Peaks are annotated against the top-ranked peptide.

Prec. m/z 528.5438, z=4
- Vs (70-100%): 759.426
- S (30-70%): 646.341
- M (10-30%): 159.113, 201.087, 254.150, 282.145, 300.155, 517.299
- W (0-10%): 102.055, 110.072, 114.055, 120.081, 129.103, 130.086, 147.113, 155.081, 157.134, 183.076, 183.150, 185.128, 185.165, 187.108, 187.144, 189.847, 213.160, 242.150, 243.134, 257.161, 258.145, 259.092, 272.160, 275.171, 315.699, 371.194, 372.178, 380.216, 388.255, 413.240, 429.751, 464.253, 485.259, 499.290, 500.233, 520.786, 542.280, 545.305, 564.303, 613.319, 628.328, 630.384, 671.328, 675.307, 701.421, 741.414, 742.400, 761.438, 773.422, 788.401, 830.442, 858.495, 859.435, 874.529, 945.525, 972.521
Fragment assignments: E immonium 102.055, H immonium 110.072, F immonium 120.081, y1-H2O 129.103, y1-NH3 130.086, y1 147.113, a2 187.144, b9^2+ 464.253, y13^3+ 485.259, b10^2+ 520.786, b5 545.305, y5 675.307, b7 773.422, y6 788.401, b8 830.442, y7 859.435, y8 972.521
Sequences that fit:
  TLRSSLDGPIVLAIEDFHK - 90%
PTMs: none; Calculated mass: 2110.1423 Da; Precursor mass error: +1.8 ppm; Intensity explained: 12%; Cleavages seen: 11 of 18; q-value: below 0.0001; Species: Mus musculus; Precursor neutral mass: 2110.146 Da

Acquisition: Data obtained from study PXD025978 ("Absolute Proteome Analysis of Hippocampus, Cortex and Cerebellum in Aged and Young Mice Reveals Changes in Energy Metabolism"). The analysed material came from Mus musculus. The sample was digested using trypsin. Instrument: Q Exactive HF, HCD.